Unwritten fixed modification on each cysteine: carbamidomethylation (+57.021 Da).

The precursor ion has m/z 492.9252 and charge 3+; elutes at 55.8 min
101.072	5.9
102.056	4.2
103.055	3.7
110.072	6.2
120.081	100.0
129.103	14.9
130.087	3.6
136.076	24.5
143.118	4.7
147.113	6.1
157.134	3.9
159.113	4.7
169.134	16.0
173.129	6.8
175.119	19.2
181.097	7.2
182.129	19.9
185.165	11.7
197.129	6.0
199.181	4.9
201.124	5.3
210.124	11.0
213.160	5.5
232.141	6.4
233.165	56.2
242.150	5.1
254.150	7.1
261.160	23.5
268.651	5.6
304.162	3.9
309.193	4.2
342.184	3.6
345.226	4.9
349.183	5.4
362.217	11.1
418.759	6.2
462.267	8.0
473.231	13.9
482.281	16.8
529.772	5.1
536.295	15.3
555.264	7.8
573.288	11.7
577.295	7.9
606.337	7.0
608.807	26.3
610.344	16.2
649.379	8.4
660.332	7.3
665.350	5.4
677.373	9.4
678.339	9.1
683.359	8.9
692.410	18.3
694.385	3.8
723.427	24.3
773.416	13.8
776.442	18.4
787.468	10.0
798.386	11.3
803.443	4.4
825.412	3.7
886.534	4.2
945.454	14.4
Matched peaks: imm. E at 102.056, imm. H at 110.072, imm. F at 120.081, internal SI-CO at 173.129, y1 at 175.119, internal SI at 201.124, a2 at 233.165, b2 at 261.160, y2 at 304.162, y5(2+) at 342.184, y7(2+) at 473.231, y8(2+) at 529.772, y4 at 555.264, y9(2+) at 573.288, y10(2+) at 608.807, y11(2+) at 665.350, y5 at 683.359, y6 at 798.386, y7 at 945.454
Suggested sequence: FLASIFDKNHER (99%)
Mods: none | Formula: C67H101N19O19 | Mass error: +1.1 ppm | Explained intensity: 45% | Backbone bonds with an ion: 10 of 11 | Protein's organism: Homo sapiens | Observed mass: 1475.754 Da

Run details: Organism(s): Homo sapiens. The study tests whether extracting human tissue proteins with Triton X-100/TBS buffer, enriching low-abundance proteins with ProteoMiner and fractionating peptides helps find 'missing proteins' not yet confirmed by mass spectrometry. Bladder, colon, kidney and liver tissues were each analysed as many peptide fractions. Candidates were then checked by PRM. Protease used: trypsin. Method used for fragmentation: HCD.